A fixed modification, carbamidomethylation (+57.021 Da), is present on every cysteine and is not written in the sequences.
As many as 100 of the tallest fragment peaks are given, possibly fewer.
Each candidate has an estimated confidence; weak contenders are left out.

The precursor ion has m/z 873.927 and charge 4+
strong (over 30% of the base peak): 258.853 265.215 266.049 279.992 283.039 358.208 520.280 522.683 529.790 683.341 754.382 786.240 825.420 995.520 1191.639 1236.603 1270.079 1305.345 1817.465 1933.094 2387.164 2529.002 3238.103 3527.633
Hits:
1. ESGYLHIQATKPDTAGCGVNDSPVGLAAYIMEK, probability 0.60
Precursor neutral mass: 3491.679 Da
Fragment ions: y(4) 520.28 | y(5) 683.34 | y(6) 754.38 | y(7) 825.42 | y(9) 995.52 | y(11) 1191.64

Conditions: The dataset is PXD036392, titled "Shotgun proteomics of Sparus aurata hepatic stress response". Species of origin: Sparus aurata. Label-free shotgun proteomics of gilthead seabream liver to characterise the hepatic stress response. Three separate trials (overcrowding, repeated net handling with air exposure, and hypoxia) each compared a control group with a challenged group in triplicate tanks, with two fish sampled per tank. Recorded for this sample: material: liver; trial: overcrowding; time: 54 days. Peptides were generated by digestion with trypsin. Note that the instrument was Q Exactive.